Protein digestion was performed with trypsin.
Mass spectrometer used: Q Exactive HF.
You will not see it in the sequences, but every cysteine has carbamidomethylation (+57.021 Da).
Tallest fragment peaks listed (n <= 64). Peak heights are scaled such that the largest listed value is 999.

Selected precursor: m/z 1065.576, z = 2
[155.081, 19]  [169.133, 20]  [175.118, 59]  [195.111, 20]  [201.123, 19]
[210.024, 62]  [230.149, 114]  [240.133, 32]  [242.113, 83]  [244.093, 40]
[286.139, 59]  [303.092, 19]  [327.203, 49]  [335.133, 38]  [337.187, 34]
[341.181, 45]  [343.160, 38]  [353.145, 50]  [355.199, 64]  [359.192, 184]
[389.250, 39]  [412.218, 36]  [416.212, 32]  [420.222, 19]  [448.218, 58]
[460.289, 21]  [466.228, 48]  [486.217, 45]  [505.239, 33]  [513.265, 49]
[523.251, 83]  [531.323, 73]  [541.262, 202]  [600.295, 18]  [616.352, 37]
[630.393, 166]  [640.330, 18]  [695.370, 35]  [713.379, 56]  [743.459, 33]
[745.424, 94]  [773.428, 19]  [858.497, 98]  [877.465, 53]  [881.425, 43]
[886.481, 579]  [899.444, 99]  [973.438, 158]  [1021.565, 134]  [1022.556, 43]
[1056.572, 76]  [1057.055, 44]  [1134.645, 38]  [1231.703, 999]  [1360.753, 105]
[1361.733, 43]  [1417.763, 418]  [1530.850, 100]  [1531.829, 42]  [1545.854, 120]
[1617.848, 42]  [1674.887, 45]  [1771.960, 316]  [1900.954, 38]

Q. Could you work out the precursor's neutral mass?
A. The calculation (m/z − 1.00728) × 2 returns 2129.137 Da.

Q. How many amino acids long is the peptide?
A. Residues: 20.

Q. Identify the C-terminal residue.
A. Arginine (R).

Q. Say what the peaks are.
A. 175.118 y1 +R, 389.250 y3 +TL, 460.289 y4 +A, 531.323 y5 +A, 630.393 y6 +V, 745.424 y7 +D, 858.497 y8 +L, 1021.565 y9 +Y, 1134.645 y10 +L, 1231.703 y11 +P, 616.352 y11^2, 1360.753 y12 +E, 1417.763 y13 +G, 1530.850 y14 +L, 1674.887 y16 +GS, 1771.960 y17 +P, 886.481 y17^2, 230.149 b2 +TK, 359.192 b3 +E, 513.265 b5 +PG, 600.295 b6 +S, 713.379 b7 +L, 899.444 b9 +GE, 877.465 y17-H2O^2, 341.181 b3-H2O, 695.370 b7-H2O, 881.425 b9-H2O, 1056.572 parent-H2O^2, 1057.055 parent-NH3^2, 155.081 int(PG), 201.123 int(SL), 242.113 int(PGS), 286.139 int(DVA), 337.187 int(KEP-H2O), 355.199 int(KEP), 412.218 int(KEPG), 541.262 int(PGSLGE)

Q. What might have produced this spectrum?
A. TKEPGSLGEPLYLDVAATLR
Certainty: 99%
Not ruled out: none in contention

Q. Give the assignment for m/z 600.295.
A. At m/z 600.295 the ion is b6, which denotes the first 6 residues (TKEPGS), charge 1+.

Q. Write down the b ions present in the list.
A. b2, b3, b5, b6, b7 and b9.

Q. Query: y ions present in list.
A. y1, y3, y4, y5, y6, y7, y8, y9, y10, y11, y12, y13, y14, y16 and y17.